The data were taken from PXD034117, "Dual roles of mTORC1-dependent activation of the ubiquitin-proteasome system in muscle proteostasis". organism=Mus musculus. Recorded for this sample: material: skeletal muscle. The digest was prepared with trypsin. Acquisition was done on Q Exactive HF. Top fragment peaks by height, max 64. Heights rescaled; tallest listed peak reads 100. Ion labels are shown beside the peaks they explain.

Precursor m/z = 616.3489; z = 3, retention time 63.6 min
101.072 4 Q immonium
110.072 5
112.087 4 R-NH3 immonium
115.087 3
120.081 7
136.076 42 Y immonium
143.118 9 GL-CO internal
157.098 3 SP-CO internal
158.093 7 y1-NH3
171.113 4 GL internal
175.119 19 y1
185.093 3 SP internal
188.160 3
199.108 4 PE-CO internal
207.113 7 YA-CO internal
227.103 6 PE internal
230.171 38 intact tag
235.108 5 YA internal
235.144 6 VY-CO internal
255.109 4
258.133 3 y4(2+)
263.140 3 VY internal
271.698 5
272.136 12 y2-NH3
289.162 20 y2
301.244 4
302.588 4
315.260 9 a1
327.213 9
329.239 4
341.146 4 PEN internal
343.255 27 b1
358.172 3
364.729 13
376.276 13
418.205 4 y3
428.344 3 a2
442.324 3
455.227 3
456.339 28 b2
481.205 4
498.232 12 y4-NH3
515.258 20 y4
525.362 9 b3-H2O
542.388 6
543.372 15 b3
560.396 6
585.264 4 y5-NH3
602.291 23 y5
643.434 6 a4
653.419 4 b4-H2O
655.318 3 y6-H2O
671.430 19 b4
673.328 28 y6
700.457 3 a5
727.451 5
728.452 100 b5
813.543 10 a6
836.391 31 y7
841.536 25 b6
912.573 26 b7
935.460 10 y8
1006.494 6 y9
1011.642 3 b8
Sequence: (+229.16)-LLSQGLAVYASPENR
Match confidence: 0.99
Modified residues: a TMT 6/10/11-plex tag on the N-terminus
Molecular formula: C79[13C]4H136N21[15N]O25
Monoisotopic mass: 1846.0152 Da
Error: +5.3 ppm
Matched intensity: 86%
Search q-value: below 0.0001
Protein match: Large ribosomal subunit protein bL9m (Mrpl9, Q99N94)
Taxon: Mus musculus
Neutral mass: 1846.025 Da
Order not shown by the fragments: none